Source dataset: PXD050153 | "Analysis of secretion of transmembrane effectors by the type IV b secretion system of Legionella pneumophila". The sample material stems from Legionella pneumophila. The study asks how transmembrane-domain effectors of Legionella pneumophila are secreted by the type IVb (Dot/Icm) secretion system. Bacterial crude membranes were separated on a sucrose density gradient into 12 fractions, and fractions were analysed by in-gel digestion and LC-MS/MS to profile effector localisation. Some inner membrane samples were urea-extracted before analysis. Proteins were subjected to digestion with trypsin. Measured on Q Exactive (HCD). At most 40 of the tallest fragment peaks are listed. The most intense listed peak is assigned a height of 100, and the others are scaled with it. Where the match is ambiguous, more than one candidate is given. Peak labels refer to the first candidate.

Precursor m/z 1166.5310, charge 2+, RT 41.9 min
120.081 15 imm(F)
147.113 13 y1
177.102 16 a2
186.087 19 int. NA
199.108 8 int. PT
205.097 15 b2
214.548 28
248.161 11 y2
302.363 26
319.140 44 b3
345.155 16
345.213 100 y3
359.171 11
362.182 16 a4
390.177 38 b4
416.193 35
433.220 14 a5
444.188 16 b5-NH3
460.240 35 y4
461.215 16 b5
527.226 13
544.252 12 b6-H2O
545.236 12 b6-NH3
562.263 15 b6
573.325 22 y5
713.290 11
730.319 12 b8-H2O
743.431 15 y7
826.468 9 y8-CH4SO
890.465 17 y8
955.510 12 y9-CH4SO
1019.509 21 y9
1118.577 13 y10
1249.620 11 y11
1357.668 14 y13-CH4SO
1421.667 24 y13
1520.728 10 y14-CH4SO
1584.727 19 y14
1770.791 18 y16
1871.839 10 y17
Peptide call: GFNAATGEYGDMVEM[+15.9949]GILDPTK [99%]
Precursor mass error: +3.2 ppm; Intensity explained: 82%; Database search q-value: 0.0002; Order not fixed by the main ion series: G1-F2, G7-E8, G10-D11, G16-I17